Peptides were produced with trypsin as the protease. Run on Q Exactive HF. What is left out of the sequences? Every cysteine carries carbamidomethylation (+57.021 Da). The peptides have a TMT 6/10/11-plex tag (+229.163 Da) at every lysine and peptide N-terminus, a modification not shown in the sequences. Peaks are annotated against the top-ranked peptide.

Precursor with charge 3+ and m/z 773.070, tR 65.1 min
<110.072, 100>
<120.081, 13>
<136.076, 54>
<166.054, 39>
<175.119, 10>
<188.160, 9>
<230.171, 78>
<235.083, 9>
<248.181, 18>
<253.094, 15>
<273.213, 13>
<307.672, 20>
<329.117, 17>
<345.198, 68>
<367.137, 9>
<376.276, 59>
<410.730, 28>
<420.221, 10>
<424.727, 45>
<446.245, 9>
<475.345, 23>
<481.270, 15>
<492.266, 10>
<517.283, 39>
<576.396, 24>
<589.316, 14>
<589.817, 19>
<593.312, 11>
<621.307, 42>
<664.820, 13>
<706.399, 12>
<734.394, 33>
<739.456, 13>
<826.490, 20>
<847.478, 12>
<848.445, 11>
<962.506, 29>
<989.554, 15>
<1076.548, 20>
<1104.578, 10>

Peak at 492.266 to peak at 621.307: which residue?
The difference is 129.041, which corresponds to glutamate (E), residue mass 129.043.

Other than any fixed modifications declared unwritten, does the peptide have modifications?
No reportable modification.

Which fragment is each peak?
110.072: Imm-H, 120.081: Imm-F, 136.076: Imm-Y, 230.171: tag ion, 253.094: internal HD, 345.198: b1, 367.137: internal DNH, 376.276: y1, 475.345: y2, 492.266: b2, 576.396: y3, 593.312: a3, 621.307: b3, 664.820: b9^2, 706.399: a4, 734.394: b4, 739.456: y4, 826.490: y5, 847.478: b5, 962.506: b6, 989.554: y6, 1076.548: b7, 1104.578: y7

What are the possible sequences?
DFEIIDNHDYSYTVK
Match probability: 99%
Lower-ranked matches: nothing close

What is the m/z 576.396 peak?
The peak at m/z 576.396 is y3: the last 3 residues (TVK), charge 1+.

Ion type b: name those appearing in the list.
b1, b2, b3, b4, b5, b6, b7 and b9.

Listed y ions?
y1, y2, y3, y4, y5, y6 and y7.